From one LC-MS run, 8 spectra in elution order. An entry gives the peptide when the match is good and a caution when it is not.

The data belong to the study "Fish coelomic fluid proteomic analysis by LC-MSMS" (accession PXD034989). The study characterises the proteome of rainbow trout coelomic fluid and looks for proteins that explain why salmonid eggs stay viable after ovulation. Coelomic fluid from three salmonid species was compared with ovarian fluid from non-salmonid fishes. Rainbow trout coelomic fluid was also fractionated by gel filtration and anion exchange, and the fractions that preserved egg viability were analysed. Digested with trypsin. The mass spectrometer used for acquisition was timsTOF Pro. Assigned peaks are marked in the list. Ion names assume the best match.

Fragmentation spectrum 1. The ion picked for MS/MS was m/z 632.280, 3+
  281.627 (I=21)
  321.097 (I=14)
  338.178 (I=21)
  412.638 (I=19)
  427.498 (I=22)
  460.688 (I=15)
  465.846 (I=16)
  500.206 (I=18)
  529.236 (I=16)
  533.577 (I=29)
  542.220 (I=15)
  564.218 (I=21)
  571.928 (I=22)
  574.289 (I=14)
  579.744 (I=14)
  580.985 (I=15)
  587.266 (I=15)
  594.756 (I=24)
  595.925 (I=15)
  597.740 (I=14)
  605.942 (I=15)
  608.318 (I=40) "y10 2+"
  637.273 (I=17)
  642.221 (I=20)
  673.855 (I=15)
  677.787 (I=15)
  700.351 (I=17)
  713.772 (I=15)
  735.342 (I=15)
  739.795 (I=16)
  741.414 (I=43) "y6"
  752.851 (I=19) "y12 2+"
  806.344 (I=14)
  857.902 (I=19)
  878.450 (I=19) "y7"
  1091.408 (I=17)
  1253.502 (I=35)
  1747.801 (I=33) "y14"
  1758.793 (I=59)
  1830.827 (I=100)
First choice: M[Oxidation]DQC[Carbamidomethyl]ESHLHWHTVAK
Match confidence: fairly confident
Matched intensity: 17%

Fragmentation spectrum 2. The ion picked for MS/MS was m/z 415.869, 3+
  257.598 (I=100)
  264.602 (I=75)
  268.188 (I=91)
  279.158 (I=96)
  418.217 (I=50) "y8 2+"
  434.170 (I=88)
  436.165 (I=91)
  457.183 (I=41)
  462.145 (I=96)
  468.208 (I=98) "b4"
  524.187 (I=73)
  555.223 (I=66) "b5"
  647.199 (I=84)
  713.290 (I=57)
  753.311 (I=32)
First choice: HWSGSTLQSSR
Match confidence: doubtful

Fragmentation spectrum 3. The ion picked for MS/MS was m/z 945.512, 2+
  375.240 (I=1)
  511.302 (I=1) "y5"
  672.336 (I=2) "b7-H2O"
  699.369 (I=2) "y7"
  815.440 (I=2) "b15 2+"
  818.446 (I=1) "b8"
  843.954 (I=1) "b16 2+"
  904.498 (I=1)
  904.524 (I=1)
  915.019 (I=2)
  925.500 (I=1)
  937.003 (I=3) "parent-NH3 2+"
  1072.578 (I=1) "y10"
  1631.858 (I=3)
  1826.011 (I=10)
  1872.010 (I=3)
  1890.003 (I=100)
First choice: LM[Oxidation]TGSIAKPYLTSHIGGK
Match confidence: fairly confident
Matched intensity: 11% | Protein: Uncharacterized LOC116054692 (LOC116054692, A0A8C9Y2M6)

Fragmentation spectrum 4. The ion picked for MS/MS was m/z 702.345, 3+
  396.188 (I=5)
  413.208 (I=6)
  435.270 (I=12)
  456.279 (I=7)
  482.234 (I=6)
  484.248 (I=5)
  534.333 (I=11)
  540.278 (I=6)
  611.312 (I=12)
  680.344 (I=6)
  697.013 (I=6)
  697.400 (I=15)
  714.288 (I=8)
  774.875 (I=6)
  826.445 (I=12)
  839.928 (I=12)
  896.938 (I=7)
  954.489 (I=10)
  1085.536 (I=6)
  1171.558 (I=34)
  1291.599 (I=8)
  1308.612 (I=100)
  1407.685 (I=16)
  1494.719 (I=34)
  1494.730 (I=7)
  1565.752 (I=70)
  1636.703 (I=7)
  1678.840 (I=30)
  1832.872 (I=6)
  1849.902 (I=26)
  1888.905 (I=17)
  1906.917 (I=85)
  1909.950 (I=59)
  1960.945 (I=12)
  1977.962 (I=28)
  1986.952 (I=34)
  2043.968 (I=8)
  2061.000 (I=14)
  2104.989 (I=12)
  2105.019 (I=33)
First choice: no confident match

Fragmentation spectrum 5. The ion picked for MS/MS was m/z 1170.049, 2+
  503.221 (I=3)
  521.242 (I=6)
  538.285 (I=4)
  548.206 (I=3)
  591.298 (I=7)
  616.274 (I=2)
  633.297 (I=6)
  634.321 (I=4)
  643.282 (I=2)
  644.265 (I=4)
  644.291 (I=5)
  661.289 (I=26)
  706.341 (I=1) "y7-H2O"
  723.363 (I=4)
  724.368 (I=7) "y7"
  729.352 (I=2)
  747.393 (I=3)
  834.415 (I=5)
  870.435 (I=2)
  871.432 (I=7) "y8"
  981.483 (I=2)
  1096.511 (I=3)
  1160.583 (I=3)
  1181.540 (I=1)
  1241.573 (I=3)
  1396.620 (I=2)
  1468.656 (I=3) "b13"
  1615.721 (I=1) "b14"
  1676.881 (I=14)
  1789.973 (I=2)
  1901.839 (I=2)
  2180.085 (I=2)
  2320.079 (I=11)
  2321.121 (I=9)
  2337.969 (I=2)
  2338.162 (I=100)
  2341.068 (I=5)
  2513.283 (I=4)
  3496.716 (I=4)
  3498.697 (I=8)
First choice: LIEGC[Carbamidomethyl]FEGYNATIFAYGQASK
Match confidence: tentative

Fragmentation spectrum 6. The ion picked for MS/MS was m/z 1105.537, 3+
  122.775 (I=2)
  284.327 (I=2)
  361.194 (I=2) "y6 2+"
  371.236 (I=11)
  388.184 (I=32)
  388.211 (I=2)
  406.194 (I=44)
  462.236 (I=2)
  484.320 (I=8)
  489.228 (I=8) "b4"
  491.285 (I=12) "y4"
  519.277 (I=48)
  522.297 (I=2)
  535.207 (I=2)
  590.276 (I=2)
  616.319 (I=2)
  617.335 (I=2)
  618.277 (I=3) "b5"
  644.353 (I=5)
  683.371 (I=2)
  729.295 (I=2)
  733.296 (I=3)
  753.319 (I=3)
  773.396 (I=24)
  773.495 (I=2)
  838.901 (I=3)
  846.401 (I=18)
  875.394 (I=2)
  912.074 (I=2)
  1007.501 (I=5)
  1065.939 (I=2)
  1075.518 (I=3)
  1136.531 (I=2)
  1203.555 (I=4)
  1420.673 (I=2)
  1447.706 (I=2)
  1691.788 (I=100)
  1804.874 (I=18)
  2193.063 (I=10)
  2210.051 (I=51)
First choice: M[Oxidation]EVIESIVTDAIEVEDSTTTVTTLETEKSK
Match confidence: tentative

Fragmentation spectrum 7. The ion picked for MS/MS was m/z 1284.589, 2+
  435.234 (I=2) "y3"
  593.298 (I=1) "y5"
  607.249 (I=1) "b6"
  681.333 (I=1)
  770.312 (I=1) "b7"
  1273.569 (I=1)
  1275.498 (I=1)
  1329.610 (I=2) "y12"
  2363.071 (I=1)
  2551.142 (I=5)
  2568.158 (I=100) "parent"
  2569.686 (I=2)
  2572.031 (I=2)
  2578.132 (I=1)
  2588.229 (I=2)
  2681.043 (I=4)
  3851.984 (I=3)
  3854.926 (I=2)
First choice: DGMGVFYDAGLLFESNTASGTPYR
Match confidence: tentative

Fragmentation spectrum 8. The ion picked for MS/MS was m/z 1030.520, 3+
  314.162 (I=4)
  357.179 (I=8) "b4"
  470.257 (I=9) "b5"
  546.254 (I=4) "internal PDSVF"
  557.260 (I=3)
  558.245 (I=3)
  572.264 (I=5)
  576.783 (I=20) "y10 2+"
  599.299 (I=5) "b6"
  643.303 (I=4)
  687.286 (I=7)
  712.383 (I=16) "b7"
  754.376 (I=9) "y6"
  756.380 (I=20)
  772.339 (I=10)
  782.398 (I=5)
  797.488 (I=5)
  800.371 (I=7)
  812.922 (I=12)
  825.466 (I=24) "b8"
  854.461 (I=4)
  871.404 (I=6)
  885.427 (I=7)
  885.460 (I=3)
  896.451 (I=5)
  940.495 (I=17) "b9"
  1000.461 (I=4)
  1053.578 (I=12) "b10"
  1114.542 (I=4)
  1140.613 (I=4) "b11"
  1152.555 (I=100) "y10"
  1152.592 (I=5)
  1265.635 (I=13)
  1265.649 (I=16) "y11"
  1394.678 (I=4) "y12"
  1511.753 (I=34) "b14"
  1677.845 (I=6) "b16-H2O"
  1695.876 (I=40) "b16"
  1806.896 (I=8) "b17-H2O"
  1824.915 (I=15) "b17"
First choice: GLGELELLDLSQNELAEIPDSVFEMLSK
Match confidence: fairly confident
Matched intensity: 72% | Protein: Vasorin a (LOC116042877, A0A8C9WWI9)